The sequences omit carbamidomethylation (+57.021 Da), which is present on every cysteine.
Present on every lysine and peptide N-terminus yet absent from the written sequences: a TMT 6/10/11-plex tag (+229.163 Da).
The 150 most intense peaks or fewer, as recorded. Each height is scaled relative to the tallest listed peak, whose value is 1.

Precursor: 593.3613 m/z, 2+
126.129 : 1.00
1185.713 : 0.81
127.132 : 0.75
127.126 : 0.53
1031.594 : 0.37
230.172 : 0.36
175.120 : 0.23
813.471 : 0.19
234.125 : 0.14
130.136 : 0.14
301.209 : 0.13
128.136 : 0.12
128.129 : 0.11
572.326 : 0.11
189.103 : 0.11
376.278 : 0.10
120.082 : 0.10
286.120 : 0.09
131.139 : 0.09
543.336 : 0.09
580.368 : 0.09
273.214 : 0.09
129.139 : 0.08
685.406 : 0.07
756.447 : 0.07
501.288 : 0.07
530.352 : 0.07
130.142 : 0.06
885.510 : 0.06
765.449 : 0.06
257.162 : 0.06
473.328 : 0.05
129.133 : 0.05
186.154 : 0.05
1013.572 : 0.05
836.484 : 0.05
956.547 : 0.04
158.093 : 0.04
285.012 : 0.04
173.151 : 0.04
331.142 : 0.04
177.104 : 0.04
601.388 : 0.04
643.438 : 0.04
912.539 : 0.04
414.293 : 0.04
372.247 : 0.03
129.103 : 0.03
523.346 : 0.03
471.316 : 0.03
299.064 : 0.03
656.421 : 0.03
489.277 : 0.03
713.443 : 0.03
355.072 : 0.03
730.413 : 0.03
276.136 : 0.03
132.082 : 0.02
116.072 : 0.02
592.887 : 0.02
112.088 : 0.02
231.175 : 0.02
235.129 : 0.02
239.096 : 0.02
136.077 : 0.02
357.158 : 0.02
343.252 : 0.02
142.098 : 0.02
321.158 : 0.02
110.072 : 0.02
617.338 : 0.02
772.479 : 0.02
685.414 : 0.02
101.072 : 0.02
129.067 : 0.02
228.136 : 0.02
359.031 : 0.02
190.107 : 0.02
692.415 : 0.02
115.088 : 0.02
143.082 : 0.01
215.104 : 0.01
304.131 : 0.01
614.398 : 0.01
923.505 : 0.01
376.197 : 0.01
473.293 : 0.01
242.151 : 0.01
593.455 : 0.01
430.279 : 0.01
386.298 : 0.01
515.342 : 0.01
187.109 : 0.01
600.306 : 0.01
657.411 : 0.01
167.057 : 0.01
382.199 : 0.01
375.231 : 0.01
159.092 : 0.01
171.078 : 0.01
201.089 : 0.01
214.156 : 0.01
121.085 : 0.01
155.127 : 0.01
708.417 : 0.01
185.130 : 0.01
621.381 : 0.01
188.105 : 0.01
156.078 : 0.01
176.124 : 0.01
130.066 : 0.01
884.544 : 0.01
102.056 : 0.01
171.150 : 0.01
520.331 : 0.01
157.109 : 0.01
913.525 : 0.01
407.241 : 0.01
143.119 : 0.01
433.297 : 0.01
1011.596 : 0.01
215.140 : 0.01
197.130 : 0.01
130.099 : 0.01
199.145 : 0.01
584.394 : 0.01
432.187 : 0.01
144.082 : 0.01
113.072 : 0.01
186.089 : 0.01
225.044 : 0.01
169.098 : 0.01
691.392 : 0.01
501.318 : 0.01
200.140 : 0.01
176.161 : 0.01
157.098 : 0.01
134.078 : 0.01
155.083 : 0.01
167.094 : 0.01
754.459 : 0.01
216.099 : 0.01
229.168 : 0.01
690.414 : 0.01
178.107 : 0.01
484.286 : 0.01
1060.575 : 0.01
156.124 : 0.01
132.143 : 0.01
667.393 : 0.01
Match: AAEALAGVVR
P(correct): 99%
Modifications: only the fixed ones | Chemical formula: C49[13C]4H93N14[15N]O15 | Precursor mass error: +0.0 ppm | Matched intensity: 65% | Observed mass: 1184.708 Da | Cleavage: one end was not made by the enzyme | Order not fixed by the main ion series: none
Ions assigned:
E immonium: 102.056
R-NH3 immonium: 112.088
reporter ion: 126.129
reporter ion: 127.126
reporter ion: 127.132
reporter ion: 128.129
reporter ion: 128.136
reporter ion: 129.133
reporter ion: 129.139
reporter ion: 130.136
reporter ion: 130.142
reporter ion: 131.139
reporter ion iso1: 132.143
y1-H2O: 157.109
y1-NH3: 158.093
y1: 175.120
y1 iso1: 176.124
internal AGV: 228.136
whole tag: 230.172
whole tag iso1: 231.175
internal LAG: 242.151
y2-NH3: 257.162
a1: 273.214
b1: 301.209
b2: 372.247
y4: 430.279
a3: 473.293
y5-NH3: 484.286
b3: 501.288
y5: 501.318
b4: 572.326
y6: 614.398
b5-H2O: 667.393
b5: 685.406
b6: 756.447
b7: 813.471
a8: 884.544
y9: 885.510
b8: 912.539
b9: 1011.596
precursor: 1185.713

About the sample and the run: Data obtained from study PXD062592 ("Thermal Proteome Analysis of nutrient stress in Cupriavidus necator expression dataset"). The sample derives from Cupriavidus necator H16. Recorded for this sample: strain: H16; material: cells. Cleaved with trypsin. Acquisition instrument: Q Exactive. Multiply charged fragments may be listed at their singly charged m/z, since the data were charge-deconvoluted.